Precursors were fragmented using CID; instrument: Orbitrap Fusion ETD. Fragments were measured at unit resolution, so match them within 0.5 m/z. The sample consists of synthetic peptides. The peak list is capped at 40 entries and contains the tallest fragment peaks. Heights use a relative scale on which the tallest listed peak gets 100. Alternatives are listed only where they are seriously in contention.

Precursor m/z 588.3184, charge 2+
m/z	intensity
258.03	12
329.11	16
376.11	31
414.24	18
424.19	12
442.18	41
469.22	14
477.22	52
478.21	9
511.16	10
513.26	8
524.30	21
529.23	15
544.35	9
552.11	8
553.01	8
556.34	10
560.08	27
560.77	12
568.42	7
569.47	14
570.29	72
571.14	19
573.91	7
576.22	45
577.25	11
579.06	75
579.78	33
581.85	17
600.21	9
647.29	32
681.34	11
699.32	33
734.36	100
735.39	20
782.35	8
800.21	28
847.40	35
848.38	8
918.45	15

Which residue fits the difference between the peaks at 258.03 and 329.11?
They sit 71.08 apart, and that matches alanine (A) (residue mass 71.04).

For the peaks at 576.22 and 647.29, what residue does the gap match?
With a residue mass of 71.04, alanine (A) matches the gap of 71.07.

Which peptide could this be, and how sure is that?
* EQALSAVTTQK: very strong

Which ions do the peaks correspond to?
376.11 = y3, 477.22 = y4, 576.22 = y5, 647.29 = y6, 734.36 = y7, 847.40 = y8, 918.45 = y9, 258.03 = b2, 329.11 = b3, 442.18 = b4, 529.23 = b5, 600.21 = b6, 699.32 = b7, 800.21 = b8, 424.19 = b4-H2O, 511.16 = b5-H2O, 681.34 = b7-H2O, 782.35 = b8-H2O, 414.24 = a4, 579.06 = precursor-H2O++, 478.21 = y4 13C, 577.25 = y5 13C, 735.39 = y7 13C, 848.38 = y8 13C

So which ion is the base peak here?
m/z 734.36 = y7; the last 7 residues (SAVTTQK), charge 1+.

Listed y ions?
y3, y4, y5, y6, y7, y8 and y9.

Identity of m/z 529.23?
m/z 529.23 is identified as b5, representing the first 5 residues (EQALS), charge 1+.